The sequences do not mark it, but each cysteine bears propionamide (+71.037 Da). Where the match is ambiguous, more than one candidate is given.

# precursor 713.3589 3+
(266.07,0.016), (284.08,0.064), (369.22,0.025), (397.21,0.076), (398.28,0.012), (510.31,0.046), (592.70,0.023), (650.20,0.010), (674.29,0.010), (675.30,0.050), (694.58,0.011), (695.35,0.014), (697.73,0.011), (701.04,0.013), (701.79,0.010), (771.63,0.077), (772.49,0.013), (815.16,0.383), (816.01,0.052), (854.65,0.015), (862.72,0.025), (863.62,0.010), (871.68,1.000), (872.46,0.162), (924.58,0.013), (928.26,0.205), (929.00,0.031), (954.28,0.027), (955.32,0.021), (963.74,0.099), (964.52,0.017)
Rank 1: DPAIISEIDGFVEFSENKK, very likely
Elemental formula: C96H148N22O33
Calculated monoisotopic mass: 2137.0579 Da
Explained intensity: 81%
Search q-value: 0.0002
Neutral mass: 2137.055 Da
Fragment ions:
871.68 → y15 2+
815.16 → y14 2+
928.26 → y16 2+
963.74 → y17 2+
771.63 → y13 2+
397.21 → b4
284.08 → b3
675.30 → y18 3+
510.31 → b5
369.22 → a4
592.70 → y10 2+
398.28 → b4 isotope

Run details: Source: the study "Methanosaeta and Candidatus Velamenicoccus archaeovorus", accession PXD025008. Recorded for this sample: run type: fraction series; organism: Methanosaeta and Candidatus Velamenicoccus archaeovorus (enrichment culture); material: cells; medium: methanogenic medium with limonene as carbon source; extract: 10 000 S pellet (10kS cells); fraction: gel slice 02. Protease used: trypsin. Instrument: LTQ Orbitrap Velos; fragmentation: CID. Fragments were measured at unit resolution, so match them within 0.5 m/z.